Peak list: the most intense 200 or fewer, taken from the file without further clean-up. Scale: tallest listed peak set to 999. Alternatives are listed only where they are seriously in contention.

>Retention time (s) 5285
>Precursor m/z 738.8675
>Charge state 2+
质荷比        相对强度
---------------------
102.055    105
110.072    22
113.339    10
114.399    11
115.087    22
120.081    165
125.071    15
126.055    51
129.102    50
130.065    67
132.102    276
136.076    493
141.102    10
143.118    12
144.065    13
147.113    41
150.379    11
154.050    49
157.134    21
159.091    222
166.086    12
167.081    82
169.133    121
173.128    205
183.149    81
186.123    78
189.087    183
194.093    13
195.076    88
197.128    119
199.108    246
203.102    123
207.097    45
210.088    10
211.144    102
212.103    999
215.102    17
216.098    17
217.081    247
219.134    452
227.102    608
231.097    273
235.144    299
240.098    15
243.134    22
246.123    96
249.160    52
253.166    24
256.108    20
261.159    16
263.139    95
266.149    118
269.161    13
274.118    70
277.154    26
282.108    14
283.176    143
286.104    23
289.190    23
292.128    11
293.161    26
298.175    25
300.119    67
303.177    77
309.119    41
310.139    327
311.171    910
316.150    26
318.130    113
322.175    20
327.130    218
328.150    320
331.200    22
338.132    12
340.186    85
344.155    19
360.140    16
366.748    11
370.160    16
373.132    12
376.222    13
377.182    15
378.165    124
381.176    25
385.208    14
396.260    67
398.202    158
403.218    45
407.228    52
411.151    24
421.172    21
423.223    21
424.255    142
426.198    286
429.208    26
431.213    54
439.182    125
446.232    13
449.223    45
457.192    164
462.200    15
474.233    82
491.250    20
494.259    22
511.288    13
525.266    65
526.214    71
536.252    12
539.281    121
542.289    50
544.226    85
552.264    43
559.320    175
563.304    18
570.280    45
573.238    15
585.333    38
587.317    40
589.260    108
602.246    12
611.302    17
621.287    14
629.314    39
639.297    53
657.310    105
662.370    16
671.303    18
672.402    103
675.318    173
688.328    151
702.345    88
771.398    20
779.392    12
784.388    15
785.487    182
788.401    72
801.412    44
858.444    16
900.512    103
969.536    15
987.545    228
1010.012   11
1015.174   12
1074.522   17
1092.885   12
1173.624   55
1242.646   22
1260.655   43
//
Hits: {"SESWSDLLRPVTS": "90%"}
Modified residues: none
Elemental formula: C64H101N17O23
Calculated mass: 1475.7256 Da
Bond coverage: 9 of 12
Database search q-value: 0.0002
Peak annotations: imm(E) = 102.055 | imm(W) = 159.091 | a_2 = 189.087 | y_2 = 207.097 | b_2 = 217.081 | b_3-H2O = 286.104 | y_4-H2O = 385.208 | y_4 = 403.218 | y_5-NH3 = 542.289 | y_5 = 559.320 | y_10++ = 587.317 | y_6 = 672.402 | y_7 = 785.487 | y_8 = 900.512 | y_9-H2O = 969.536 | y_9 = 987.545 | b_9 = 1074.522 | y_10 = 1173.624 | y_11-H2O = 1242.646 | y_11 = 1260.655

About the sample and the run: The sample originates from Saccharomyces cerevisiae. Baker's yeast strains (wild type, RPN4 deletion, and reduced-proteasome PRE1 promoter mutant) were exposed briefly to ethanol. The proteomes were compared to see how the ubiquitin-proteasome system and Rpn4 shape the ethanol stress response. Recorded for this sample: medium: YPD. Protein digestion was performed with trypsin. Mass spectrometer: Q Exactive HF.